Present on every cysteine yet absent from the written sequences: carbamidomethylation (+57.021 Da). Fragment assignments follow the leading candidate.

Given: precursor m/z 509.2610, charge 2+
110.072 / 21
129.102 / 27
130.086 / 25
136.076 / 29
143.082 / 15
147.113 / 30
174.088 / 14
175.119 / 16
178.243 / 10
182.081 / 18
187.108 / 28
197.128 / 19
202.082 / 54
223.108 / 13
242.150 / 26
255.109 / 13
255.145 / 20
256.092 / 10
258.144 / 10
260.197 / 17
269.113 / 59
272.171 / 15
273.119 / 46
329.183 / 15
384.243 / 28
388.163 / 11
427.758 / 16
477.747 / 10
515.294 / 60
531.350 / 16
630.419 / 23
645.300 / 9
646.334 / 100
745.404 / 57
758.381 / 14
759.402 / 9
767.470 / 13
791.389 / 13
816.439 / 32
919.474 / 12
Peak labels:
a2: 174.088
y1: 175.119
int SV: 187.108
int VP: 197.128
b2: 202.082
b3-H2O: 255.109
y2-NH3: 255.145
b3-NH3: 256.092
int SAV: 258.144
y2: 272.171
b3: 273.119
y5: 515.294
y6: 646.334
y7: 745.404
y8: 816.439
Candidate peptides:
1. NSAVMGSVPR - 99%
PTMs: none
Formula: C41H72N14O14S
Calculated mass: 1016.5073 Da
Mass error: +0.1 ppm
Bond coverage: 6 of 9
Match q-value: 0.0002
Neutral mass: 1016.507 Da
Termini: one end was not made by the enzyme

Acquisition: Species: Moorella thermoacetica ATCC 39073. Proteomics of the Moorella thermoacetica-CdS photosynthetic biohybrid system, aiming to clarify electron transport, CO2 fixation and energy production. Experimental condition: strain: ATCC 39073. Enzyme used for proteolysis: trypsin. Spectra were acquired by HCD fragmentation; the instrument was Orbitrap Fusion Lumos.